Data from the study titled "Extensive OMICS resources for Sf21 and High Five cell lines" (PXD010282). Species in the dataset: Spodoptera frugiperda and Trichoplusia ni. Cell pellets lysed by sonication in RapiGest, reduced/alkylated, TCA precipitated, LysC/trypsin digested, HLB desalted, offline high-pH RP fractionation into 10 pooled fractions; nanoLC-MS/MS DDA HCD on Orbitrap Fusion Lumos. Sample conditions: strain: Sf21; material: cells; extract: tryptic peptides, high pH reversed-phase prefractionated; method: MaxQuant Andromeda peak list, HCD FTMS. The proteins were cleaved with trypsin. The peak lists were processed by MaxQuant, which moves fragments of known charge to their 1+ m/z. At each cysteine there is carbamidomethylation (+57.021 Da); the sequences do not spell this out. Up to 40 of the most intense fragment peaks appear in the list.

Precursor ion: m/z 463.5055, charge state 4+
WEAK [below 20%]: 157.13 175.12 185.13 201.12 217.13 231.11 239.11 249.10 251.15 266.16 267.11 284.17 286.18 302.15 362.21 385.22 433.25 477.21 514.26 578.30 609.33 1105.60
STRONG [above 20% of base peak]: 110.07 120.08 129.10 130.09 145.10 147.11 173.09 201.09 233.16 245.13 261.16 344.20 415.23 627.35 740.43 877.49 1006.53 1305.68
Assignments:
- y1 +K, 147.11
- y2 +H, 284.17
- y3 +T, 385.22
- y4 +E, 514.26
- y5 +L, 627.35
- y6 +L, 740.43
- y7 +H, 877.49
- y8 +E, 1006.53
- y9 +V, 1105.60
- y11 +AE, 1305.68
- b2 +LF, 261.16
- b3 +T, 362.21
- b4 +A, 433.25
- y1-H2O, 129.10
- y1-NH3, 130.09
- y2-H2O, 266.16
- b3-H2O, 344.20
- b4-H2O, 415.23
- a2, 233.16
- internal TA-CO, 145.10
- internal AI-CO, 157.13
- internal TA, 173.09
- internal AI, 185.13
- internal AE, 201.09
- internal TH, 239.11
- internal EH-H2O, 249.10
- internal HL, 251.15
- internal EH, 267.11
- internal TAI, 286.18
- H immonium, 110.07
- F immonium, 120.08
First choice: LFTAIAEVEHLLETHK
How sure: 0.99
Mods: none
Formula: C85H135N21O25
Error: -0.5 ppm
Share of listed intensity explained: 87%
Bond coverage: 13 of 15
Measured neutral mass: 1849.993 Da
Termini: one end was not made by the enzyme
Residues whose order the peaks leave open: L1-F2, A6-E7